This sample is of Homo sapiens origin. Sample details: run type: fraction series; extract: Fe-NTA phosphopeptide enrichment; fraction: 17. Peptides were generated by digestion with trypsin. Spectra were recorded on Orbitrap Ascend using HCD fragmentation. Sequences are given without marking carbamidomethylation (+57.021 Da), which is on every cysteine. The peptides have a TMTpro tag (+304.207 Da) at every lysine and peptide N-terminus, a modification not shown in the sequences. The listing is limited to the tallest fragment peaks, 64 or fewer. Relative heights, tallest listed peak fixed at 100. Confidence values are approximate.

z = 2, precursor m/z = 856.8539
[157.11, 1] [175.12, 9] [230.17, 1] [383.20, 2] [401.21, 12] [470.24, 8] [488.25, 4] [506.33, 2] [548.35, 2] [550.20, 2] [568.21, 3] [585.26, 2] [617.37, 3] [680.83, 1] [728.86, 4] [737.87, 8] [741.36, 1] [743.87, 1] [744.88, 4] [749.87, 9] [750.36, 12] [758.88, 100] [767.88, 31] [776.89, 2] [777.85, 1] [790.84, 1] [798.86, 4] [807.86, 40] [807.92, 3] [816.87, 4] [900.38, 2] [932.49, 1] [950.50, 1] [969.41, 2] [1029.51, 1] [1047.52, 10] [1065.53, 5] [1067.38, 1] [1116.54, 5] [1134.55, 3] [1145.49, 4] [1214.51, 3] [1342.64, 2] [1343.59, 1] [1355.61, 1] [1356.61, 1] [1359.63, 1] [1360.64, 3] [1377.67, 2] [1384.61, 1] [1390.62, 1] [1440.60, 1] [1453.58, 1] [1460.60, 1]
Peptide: SRS(ph)WEDS(ph)PER [98%]
Mods: phosphorylation on S3 and phosphorylation on S7 | Formula: C59[13C]7H104N18[15N]2O29P2 | Mass error: +0.2 ppm | Backbone bonds with an ion: 4 of 9 | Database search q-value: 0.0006 | Protein match: Tight junction protein 2 (TJP2, Q9UDY2) | Precursor neutral mass: 1711.693 Da | Stretches of unproven order: S1-R2, S3-D6, P8-E9
Interpreted peaks:
m/z 157.11: y1-18
m/z 175.12: y1
m/z 383.20: y3-18
m/z 401.21: y3
m/z 470.24: y4-98
m/z 548.35: b2
m/z 550.20: y4-18
m/z 568.21: y4
m/z 585.26: y5-98
m/z 617.37: b3-98
m/z 807.86: p-98^2
m/z 900.38: y7-98
m/z 932.49: b5-98
m/z 1047.52: b6-98
m/z 1067.38: y8-98
m/z 1145.49: b6
m/z 1214.51: b7-98
m/z 1440.60: b9-98